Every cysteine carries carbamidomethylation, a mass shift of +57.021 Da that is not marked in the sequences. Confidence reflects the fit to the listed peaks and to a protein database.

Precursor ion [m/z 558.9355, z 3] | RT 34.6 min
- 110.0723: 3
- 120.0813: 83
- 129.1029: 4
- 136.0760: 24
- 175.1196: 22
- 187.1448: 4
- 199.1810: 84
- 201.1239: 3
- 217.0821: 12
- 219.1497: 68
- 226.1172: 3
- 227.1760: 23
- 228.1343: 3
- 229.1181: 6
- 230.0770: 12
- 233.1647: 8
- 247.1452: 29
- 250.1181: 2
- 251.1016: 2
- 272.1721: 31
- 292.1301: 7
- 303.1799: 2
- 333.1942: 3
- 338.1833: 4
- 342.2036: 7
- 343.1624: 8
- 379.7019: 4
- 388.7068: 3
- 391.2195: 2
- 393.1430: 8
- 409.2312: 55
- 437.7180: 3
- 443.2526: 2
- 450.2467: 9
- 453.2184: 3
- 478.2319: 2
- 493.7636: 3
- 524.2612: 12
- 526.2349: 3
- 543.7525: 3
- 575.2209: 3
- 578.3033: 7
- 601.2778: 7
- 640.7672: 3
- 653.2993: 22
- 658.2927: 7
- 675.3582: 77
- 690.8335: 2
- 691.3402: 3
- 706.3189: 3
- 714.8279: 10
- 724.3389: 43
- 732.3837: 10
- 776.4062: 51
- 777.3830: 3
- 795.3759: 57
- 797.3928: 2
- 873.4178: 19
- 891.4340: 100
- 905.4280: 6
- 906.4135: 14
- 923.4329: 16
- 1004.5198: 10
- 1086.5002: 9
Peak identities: 175.12 y1 | 272.17 y2 | 409.23 y3 | 524.26 y4 | 653.30 y5 | 724.34 y6 | 795.38 y7 | 923.43 y8 | 1086.50 y9 | 543.75 y9(2+) | 658.29 y11(2+) | 714.83 y12(2+) | 247.15 b2 | 391.22 y3-18 | 706.32 y6-18 | 905.43 y8-18 | 906.41 y8-17 | 453.22 y8-18(2+) | 219.15 a2 | 228.13 int(LN) | 230.08 int(NN[+0.9840]) | 292.13 int(YQ) | 343.16 int(LNN[+0.9840]) | 393.14 int(NN[+0.9840]Y) | 110.07 imm(H) | 120.08 imm(F) | 136.08 imm(Y)
Proposed peptide: VFLNN[+0.9840]YQAAEDHPR
Certainty: 70%
Also possible: VFLN[+0.9840]NYQAAEDHPR [30%]
Too few site-determining ions to place the modification firmly.
Source protein: Bcl-2-like protein 11 (BCL2L11, O43521)
Location: 167-180

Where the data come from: The sample material stems from Homo sapiens. Enzyme used for proteolysis: trypsin. Acquired with HCD fragmentation.